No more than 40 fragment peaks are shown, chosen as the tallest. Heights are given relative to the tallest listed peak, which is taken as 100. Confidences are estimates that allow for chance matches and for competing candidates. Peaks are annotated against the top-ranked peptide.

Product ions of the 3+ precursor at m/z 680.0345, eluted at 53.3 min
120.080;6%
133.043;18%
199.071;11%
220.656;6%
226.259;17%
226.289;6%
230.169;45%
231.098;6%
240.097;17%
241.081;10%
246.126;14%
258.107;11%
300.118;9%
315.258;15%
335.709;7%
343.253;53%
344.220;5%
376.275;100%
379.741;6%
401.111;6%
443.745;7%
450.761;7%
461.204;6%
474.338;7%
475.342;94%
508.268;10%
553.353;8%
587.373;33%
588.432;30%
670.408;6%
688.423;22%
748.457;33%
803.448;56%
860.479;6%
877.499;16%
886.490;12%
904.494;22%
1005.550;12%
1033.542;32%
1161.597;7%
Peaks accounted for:
y1 +K(tmt) 376.275
y2 +V 475.342
y3 +L 588.432
y4 +C(cam) 748.457
y5 +E 877.499
y6 +Q 1005.550
b1 +(tmt)-L 343.253
b3 +PF 587.373
b4 +T 688.423
b5 +D 803.448
b6 +T 904.494
b7 +E 1033.542
b8 +Q 1161.597
y5-NH3 860.479
b4-H2O 670.408
b6-H2O 886.490
a1 315.258
int(TE) 231.098
int(EQ-H2O) 240.097
int(EQ) 258.107
int(PFTD) 461.204
imm(F) 120.080
imm(C(cam)) 133.043
whole tag 230.169
Rank 1: (tmt)-LPFTDTEQEC(cam)LVK(tmt)
ID confidence: very high, 99%
Modified residues: a TMT 6/10/11-plex tag on the N-terminus, carbamidomethylation on C10 and a TMT 6/10/11-plex tag on K13; Molecular formula: C85[13C]8H150N18[15N]2O28S; Mass error: -2.0 ppm; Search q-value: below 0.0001; Neutral mass: 2037.082 Da

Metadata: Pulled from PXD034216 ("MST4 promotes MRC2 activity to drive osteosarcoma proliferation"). Taxon: Homo sapiens. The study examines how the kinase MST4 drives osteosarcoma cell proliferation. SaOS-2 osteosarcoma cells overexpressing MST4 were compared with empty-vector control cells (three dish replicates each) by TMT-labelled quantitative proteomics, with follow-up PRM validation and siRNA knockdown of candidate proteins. Experimental condition: strain: SaOS-2; material: osteosarcoma cells; tmt mix: MST4 overexpression and empty vector control, three replicates each. The peptides result from digestion with trypsin. How were the spectra acquired? On Orbitrap Fusion, using HCD.